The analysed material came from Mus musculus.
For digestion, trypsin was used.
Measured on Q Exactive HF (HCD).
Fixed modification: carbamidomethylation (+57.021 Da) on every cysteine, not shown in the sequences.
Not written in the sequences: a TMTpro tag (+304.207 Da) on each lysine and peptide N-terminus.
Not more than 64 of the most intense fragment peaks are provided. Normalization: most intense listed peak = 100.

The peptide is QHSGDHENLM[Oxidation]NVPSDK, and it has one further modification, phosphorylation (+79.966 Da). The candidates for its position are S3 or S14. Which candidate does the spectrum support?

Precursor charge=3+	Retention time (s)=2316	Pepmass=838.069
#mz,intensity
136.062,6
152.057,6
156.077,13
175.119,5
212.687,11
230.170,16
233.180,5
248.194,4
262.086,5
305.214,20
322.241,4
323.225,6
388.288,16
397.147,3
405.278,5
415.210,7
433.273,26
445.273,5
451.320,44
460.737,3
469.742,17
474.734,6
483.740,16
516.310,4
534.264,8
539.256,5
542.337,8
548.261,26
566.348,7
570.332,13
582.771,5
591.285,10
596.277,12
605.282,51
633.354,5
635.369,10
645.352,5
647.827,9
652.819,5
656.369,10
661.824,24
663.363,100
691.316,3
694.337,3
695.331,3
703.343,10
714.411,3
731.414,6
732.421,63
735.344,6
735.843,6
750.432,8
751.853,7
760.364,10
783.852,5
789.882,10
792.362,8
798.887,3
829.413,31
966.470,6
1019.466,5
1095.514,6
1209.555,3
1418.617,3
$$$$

Placement on S14 fits b7 2+ at 548.261, b8 2+ at 605.282 and b5 at 829.413; placement on S3 does not. The modification sits at S14, so the peptide is QHSGDHENLM[Oxidation]NVPS[Phospho]DK.

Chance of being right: 0.99
Fragment annotation: 451.320 -> y1, 566.348 -> y2, 433.273 -> b1, 570.332 -> b2, 829.413 -> b5, 415.210 -> b5 2+, 966.470 -> b6, 483.740 -> b6 2+, 1095.514 -> b7, 548.261 -> b7 2+, 1209.555 -> b8, 605.282 -> b8 2+, 661.824 -> b9 2+, 735.344 -> b10 2+, 792.362 -> b11 2+, 635.369 -> y3-H3PO4, 732.421 -> y4-H3PO4, 474.734 -> b6-H2O 2+, 539.256 -> b7-H2O 2+, 596.277 -> b8-H2O 2+, 652.819 -> b9-H2O 2+, 783.852 -> b11-NH3 2+, 405.278 -> a1, 542.337 -> a2, 262.086 -> int M[Oxidation]N, 397.147 -> int HSGD, 305.214 -> tag ion, 735.843 -> b10 2+ iso1